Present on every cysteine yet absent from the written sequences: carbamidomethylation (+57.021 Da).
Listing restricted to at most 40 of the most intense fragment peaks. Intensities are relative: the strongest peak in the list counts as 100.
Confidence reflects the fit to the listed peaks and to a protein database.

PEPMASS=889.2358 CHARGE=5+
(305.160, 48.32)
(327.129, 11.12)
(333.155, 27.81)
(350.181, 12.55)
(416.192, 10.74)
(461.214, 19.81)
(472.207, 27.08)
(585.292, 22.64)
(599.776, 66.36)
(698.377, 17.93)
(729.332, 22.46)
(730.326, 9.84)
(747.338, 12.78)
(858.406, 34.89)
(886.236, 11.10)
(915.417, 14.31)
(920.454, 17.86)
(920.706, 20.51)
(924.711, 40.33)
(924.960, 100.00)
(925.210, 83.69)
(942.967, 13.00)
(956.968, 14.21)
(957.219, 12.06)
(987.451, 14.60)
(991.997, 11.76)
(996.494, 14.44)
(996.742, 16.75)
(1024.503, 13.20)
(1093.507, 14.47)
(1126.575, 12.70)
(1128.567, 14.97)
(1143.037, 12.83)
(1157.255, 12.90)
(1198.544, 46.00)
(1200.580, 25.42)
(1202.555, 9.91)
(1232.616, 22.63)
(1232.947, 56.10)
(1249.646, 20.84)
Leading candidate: unknown

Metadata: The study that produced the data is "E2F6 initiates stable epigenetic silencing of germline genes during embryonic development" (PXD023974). The sample was obtained from Mus musculus. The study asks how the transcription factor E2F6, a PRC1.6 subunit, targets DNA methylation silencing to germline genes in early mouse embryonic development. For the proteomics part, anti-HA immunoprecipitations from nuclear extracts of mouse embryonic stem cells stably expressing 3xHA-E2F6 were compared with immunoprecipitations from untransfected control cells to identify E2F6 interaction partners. Sample details: strain: E14TG2a embryonic stem cells; material: nuclear extract; genotype: 3xHA-E2F6 expressing; treatment: anti-HA immunoprecipitation. For these measurements the instrument was Q Exactive Plus.